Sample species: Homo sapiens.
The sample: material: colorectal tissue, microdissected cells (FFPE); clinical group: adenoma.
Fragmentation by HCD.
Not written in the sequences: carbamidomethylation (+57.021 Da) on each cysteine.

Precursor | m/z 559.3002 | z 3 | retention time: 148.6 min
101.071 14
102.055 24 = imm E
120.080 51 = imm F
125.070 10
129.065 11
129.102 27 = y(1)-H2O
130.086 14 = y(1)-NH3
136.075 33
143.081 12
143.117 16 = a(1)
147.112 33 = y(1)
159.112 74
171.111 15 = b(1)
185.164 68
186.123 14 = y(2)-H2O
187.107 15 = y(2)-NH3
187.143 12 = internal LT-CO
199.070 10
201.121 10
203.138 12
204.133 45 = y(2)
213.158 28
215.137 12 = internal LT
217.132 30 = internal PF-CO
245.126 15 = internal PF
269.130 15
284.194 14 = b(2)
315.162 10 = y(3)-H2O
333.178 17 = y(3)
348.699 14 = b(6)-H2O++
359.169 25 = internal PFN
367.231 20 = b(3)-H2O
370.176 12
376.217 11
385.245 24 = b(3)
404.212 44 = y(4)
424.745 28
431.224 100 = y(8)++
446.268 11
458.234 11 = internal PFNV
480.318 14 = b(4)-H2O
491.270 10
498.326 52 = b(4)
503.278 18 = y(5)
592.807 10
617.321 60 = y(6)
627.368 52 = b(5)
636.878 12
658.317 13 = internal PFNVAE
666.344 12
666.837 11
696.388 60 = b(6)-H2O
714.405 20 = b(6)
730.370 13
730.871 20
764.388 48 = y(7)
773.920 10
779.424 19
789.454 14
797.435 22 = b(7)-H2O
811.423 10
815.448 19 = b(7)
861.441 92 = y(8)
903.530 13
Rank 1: [+42.0106]-KLTIESTPFNVAEGK
Confidence: 0.99
Alternatives: none
Modified residues: acetylation on the N-terminus
Precursor error: -2.4 ppm
Backbone bonds with an ion: 14 of 14
Neutral mass: 1674.879 Da
Order not shown by the fragments: none